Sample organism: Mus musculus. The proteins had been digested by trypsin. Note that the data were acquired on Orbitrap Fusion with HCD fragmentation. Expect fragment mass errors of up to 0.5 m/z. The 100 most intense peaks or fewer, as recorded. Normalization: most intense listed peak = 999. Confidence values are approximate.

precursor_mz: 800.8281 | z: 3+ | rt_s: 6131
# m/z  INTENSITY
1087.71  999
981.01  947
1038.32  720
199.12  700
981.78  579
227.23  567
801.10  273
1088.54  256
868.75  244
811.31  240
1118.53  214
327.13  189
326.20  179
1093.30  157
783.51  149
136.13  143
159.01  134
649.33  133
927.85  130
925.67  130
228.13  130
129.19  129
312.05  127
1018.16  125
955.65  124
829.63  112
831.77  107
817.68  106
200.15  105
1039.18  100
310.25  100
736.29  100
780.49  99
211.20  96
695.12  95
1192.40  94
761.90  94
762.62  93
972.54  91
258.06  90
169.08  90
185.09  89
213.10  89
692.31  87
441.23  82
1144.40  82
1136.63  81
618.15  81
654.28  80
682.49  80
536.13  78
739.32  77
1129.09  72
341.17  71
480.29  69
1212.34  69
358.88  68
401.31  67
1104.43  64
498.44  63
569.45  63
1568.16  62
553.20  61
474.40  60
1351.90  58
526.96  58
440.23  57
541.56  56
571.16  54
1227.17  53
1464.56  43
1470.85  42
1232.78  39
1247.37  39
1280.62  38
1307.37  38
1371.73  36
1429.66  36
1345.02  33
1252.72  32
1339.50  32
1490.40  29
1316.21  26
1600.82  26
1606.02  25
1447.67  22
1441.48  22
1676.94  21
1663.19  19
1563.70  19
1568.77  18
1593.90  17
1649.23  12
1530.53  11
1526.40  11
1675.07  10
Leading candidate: IIVNPQTILRINTIEIAPRLL
Confidence: 0.99
Chemical formula: C110H194N30O29; Calculated monoisotopic mass: 2399.4628 Da; Precursor error: -0.1 ppm; Share of listed intensity explained: 43%; Backbone bonds with an ion: 12 of 20; Precursor neutral mass: 2399.462 Da; Residues whose order the peaks leave open: P5-Q6, T7-I8, L9-R10, I11-I14, R19-L21
Assigned peaks: a2+ = 199.12 | b2+ = 227.23 | b3+ = 326.20 | y3+ = 401.31 | b4+ = 440.23 | y4-H2O+ = 480.29 | y4+ = 498.44 | y5+ = 569.45 | y6+ = 682.49 | y13++ = 761.90 | y7+ = 811.31 | y15++ = 868.75 | y17++ = 981.01 | y18++ = 1038.32 | y19++ = 1087.71 | y20++ = 1144.40 | y11+ = 1252.72